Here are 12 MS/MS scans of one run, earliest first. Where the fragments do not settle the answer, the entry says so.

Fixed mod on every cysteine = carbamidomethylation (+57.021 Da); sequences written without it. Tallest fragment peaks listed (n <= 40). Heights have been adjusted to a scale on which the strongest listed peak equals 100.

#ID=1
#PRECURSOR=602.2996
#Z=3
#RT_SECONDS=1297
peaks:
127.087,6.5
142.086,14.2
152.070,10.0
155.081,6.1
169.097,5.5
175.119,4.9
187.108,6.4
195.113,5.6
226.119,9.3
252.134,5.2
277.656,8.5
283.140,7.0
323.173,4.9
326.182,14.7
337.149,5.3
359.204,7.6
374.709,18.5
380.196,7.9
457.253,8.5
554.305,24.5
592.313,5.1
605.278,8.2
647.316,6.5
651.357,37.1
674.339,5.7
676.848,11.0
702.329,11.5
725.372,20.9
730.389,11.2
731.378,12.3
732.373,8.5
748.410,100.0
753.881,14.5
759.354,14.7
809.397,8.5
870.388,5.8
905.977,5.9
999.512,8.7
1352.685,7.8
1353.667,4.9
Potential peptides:
#1 EYPQPVGEGVPSLEFR isolated at M+1 (0.40)
#2 EYPQ(deam)PVGEGVPSLEFR (0.05)
A deamidated peptide is hard to tell from a heavier isotope of the unmodified one.
Assigned peaks (best match): y1+ +R at 175.119 | y3++ +EF at 226.119 | y5+ +SL at 651.357 | y5++ at 326.182 | y6+ +P at 748.410 | y6++ at 374.709 | b13+ at 1353.667 | y6-H2O+ at 730.389 | y6-NH3+ at 731.378

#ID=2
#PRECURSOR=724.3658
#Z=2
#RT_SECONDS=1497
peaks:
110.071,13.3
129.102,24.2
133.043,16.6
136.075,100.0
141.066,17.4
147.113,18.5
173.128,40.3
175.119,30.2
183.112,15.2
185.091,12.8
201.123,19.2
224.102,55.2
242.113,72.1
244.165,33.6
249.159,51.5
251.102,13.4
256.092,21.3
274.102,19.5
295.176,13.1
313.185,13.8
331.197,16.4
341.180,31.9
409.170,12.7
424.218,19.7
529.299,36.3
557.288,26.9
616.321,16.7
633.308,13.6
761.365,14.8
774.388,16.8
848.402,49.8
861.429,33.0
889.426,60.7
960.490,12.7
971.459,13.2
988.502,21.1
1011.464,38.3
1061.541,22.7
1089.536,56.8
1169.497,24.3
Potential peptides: not identified

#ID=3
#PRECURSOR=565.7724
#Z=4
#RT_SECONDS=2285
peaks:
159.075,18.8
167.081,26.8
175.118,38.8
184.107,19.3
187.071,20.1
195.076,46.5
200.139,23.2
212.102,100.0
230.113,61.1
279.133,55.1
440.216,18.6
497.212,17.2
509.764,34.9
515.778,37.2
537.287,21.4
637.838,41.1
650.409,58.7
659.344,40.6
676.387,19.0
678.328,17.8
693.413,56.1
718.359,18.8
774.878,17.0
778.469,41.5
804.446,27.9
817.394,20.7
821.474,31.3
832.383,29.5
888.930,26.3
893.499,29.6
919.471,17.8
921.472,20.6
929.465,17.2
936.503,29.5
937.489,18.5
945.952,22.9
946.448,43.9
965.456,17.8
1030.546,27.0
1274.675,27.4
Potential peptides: no confident match

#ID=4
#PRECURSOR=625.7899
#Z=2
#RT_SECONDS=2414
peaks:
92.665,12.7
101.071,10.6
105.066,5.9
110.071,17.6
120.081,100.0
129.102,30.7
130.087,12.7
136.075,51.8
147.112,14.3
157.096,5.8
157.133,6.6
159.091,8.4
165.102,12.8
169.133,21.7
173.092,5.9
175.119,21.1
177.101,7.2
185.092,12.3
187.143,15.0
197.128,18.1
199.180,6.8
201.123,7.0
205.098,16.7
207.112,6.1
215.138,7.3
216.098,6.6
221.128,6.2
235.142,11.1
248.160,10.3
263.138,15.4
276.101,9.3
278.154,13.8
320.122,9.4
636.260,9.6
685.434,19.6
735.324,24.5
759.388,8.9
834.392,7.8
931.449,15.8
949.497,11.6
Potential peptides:
#1 FGDPVVQS(fo)DMK (0.85)
Mass error: +0.3 ppm
Assigned peaks: y1+ +K at 147.112 | y2+ +M at 278.154 | y5+ +QS(fo)D at 636.260 | y6+ +V at 735.324 | y7+ +V at 834.392 | y8+ +P at 931.449 | b2+ +FG at 205.098 | b3+ +D at 320.122 | y1-H2O+ at 129.102 | y1-NH3+ at 130.087 | a2+ at 177.101 | imm(Q) at 101.071 | imm(F) at 120.081

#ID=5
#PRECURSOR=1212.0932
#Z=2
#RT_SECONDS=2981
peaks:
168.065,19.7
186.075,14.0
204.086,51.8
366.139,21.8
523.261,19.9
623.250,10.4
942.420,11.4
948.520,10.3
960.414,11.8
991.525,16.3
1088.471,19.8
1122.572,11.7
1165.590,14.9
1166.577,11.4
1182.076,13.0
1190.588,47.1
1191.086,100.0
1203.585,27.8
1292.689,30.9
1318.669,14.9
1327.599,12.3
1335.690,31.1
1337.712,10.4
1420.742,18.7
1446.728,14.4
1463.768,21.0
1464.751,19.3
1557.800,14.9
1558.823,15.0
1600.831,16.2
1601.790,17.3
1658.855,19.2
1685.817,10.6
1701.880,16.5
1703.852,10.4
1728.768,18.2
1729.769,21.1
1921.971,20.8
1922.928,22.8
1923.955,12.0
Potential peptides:
#1 VYACEVTHQGLSSPVTK(carb)SFNR (0.40)
Assigned peaks: y4+ at 523.261 | y8+ at 991.525 | y10+ +SS at 1165.590 | y12+ +GL at 1335.690 | y13+ +Q at 1463.768 | y14+ +H at 1600.831 | y15+ +T at 1701.880 | b5+ at 623.250 | b8+ +VTH at 960.414 | b9+ +Q at 1088.471 | y12-NH3+ at 1318.669 | y13-NH3+ at 1446.728 | b8-H2O+ at 942.420 | b12-H2O+ at 1327.599 | parent-NH3++ at 1203.585

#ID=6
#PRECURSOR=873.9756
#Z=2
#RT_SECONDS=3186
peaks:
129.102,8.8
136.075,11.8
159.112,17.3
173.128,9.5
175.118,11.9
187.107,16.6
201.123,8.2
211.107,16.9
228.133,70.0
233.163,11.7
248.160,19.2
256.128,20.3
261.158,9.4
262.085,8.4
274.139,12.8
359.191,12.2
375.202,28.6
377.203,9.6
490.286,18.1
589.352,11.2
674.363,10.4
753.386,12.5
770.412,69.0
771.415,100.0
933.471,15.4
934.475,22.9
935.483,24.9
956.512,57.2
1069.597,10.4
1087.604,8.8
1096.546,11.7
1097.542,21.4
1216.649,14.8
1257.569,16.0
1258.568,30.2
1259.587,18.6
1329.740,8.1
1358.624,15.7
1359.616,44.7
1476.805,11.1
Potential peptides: no reliable match

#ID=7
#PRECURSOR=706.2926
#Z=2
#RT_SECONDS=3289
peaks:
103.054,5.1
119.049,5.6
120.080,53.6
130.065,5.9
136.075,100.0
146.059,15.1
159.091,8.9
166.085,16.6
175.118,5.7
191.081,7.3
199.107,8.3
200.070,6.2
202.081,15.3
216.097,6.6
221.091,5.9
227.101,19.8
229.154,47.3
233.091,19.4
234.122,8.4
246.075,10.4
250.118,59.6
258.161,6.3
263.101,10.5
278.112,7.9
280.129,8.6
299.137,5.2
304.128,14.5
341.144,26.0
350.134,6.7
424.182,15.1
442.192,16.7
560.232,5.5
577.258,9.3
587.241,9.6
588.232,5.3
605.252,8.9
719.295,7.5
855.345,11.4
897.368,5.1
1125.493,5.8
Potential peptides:
#1 NYPENTYYSNF (0.75)
Assigned peaks: y1+ +F at 166.085 | y2+ +N at 280.129 | b2+ +NY at 278.112 | b6+ at 719.295 | y2-NH3+ at 263.101 | y3-NH3+ at 350.134 | a2+ at 250.118 | internal PE-CO at 199.107 | internal SN at 202.081 | internal NT at 216.097 | internal PE at 227.101 | internal PEN at 341.144 | internal PENT at 442.192 | imm(F) at 120.080 | imm(Y) at 136.075

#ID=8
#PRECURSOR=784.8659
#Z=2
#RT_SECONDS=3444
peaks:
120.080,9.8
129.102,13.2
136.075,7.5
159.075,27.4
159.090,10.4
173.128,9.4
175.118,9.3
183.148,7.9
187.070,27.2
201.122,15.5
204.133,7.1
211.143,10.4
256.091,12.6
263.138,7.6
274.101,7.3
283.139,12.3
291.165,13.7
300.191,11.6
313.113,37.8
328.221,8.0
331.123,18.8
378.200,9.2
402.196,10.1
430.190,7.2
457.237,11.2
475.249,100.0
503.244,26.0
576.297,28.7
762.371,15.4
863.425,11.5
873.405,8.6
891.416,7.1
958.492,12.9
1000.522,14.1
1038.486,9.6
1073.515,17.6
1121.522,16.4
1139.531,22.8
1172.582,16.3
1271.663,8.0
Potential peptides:
#1 DASGVTFT(fo)WTPSSGK (0.90)
Mass error: +1.1 ppm
Assigned peaks: y2+ +GK at 204.133 | y3+ +S at 291.165 | y4+ +S at 378.200 | y5+ +P at 475.249 | y6+ +T at 576.297 | y7+ +W at 762.371 | y8+ +T(fo) at 891.416 | y9+ +F at 1038.486 | y10+ +T at 1139.531 | b2+ +DA at 187.070 | b3+ +S at 274.101 | b4+ +G at 331.123 | b5+ +V at 430.190 | y1-H2O+ at 129.102 | y5-H2O+ at 457.237 | y8-H2O+ at 873.405 | y10-H2O+ at 1121.522 | b3-H2O+ at 256.091 | b4-H2O+ at 313.113 | a2+ at 159.075 | a5+ at 402.196 | internal VT-CO at 173.128 | internal VT at 201.122 | imm(F) at 120.080 | imm(W) at 159.090

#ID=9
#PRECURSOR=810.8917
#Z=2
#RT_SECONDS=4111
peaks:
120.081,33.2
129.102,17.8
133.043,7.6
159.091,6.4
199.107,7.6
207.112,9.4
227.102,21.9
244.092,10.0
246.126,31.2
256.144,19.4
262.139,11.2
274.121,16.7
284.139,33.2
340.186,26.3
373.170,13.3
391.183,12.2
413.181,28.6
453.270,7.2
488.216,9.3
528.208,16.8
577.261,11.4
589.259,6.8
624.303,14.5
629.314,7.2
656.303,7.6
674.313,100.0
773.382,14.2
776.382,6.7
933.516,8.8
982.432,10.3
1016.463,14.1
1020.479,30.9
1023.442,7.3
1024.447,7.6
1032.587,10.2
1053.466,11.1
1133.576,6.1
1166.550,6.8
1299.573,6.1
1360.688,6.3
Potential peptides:
#1 CLVDLPGLEGCYPK (0.60)
Assigned peaks: y9+ at 1020.479 | y10+ +L at 1133.576 | b2+ +CL at 274.121 | b4+ +VD at 488.216 | y1-H2O+ at 129.102 | a1+ at 133.043 | a2+ at 246.126

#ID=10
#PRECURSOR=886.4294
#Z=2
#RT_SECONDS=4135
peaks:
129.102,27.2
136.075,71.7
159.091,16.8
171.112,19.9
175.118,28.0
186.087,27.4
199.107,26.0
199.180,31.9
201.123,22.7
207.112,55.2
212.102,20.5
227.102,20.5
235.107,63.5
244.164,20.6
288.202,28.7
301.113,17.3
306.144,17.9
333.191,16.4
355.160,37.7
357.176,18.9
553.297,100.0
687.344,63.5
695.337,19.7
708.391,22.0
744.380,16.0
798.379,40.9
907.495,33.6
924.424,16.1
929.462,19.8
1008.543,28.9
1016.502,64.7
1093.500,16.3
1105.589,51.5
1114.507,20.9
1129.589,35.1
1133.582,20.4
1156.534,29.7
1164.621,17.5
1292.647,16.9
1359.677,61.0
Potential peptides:
#1 YAASSYLSLT(fo)PEQWK (0.80)
#2 YAASSYLS(fo)LTPEQWK (0.10)
The fragments leave the site open.
Assigned peaks (best match): y2+ +WK at 333.191 | y5+ +PEQ at 687.344 | y7+ +LT(fo) at 929.462 | y8+ +S at 1016.502 | y9+ +L at 1129.589 | y10+ +Y at 1292.647 | b2+ +YA at 235.107 | b3+ +A at 306.144 | y1-H2O+ at 129.102 | y6-H2O+ at 798.379 | a2+ at 207.112 | internal PEQ at 355.160 | imm(Y) at 136.075 | imm(W) at 159.091

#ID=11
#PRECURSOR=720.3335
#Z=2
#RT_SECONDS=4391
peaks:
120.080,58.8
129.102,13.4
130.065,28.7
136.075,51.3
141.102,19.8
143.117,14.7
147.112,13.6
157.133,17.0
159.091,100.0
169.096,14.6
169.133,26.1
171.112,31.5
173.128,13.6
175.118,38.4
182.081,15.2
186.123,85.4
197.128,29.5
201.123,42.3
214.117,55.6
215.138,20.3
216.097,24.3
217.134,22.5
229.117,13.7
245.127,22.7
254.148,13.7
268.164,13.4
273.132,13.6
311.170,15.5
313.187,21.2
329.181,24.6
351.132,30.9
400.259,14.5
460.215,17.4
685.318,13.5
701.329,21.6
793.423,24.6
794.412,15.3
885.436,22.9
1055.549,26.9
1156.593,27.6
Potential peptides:
#1 NVVDGQPFTNWY (0.25)
Assigned peaks: y1+ +Y at 182.081 | b2+ +NV at 214.117 | b3+ +V at 313.187 | a2+ at 186.123 | internal PFTN at 460.215 | imm(F) at 120.080 | imm(Y) at 136.075 | imm(W) at 159.091

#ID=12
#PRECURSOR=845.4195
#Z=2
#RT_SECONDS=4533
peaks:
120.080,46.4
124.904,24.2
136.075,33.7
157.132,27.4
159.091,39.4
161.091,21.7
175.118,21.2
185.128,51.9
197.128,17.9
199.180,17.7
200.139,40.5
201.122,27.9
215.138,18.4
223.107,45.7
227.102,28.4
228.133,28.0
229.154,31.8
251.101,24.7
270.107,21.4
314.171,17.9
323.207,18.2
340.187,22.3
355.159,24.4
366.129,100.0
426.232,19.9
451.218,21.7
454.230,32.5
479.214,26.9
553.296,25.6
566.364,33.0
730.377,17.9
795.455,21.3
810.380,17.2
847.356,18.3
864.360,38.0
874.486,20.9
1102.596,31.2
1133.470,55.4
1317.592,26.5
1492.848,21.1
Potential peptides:
#1 SYDIAQDAPDGLAVLAA (0.85)
Mass error: -0.8 ppm
Assigned peaks: y2+ +AA at 161.091 | b2+ +SY at 251.101 | b3+ +D at 366.129 | b4+ +I at 479.214 | b8+ at 864.360 | b11+ +PDG at 1133.470 | b13+ +LA at 1317.592 | a2+ at 223.107 | a4+ at 451.218 | internal PDG at 270.107 | internal PDGLA at 454.230 | internal PDGLAV at 553.296 | imm(Y) at 136.075

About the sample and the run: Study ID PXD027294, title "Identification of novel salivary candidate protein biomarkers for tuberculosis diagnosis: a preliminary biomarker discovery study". The sample under study is from Homo sapiens. Salivary proteins methanol/chloroform precipitated, FASP trypsin digestion, C18 desalting; nanoLC C18 (60 min 6-40% acetonitrile gradient) on Q Exactive Orbitrap, top-10 data-dependent acquisition, positive mode. Sample conditions: material: saliva. The proteins were cleaved with trypsin. MS instrument: Q Exactive | fragmentation: HCD.